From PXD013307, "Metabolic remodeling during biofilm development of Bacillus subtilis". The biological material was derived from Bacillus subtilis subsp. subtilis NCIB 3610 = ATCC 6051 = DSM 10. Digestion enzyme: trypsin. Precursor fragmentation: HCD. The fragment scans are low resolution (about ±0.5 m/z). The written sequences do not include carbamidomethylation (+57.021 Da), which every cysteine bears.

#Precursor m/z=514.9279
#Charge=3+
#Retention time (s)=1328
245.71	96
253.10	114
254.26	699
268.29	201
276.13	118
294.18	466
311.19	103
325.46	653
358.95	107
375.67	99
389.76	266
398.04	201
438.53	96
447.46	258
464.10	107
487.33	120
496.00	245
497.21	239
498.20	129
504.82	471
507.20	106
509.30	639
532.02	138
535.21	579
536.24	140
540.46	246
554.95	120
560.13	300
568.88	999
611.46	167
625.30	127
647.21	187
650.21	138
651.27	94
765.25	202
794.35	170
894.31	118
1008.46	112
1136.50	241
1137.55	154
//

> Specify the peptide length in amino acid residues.
It contains 13 residues.

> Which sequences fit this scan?
IRQHNEDDAGIFK [secure]

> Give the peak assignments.
  253.10 b2-NH3
  268.29 b4^2 or y5^2
  276.13 y2-H2O
  294.18 y2
  325.46 y6^2 or b5^2
  389.76 b6^2
  398.04 b3
  447.46 b7^2 or y8^2
  464.10 y4
  504.82 y9^2 or b8^2
  507.20 a4
  535.21 y5 or b4
  540.46 b9^2
  560.13 b10-H2O^2 or b10-NH3^2
  568.88 b10^2
  625.30 b11^2
  650.21 y6
  765.25 y7
  894.31 y8
  1008.46 y9 or b8
  1136.50 b10
  1137.55 b10 13C

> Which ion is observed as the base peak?
The ion observed at m/z 568.88 is b10^2. It represents the first 10 residues (IRQHNEDDAG), charge 2+.

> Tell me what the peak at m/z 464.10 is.
m/z 464.10 is identified as y4, representing the last 4 residues (GIFK), charge 1+.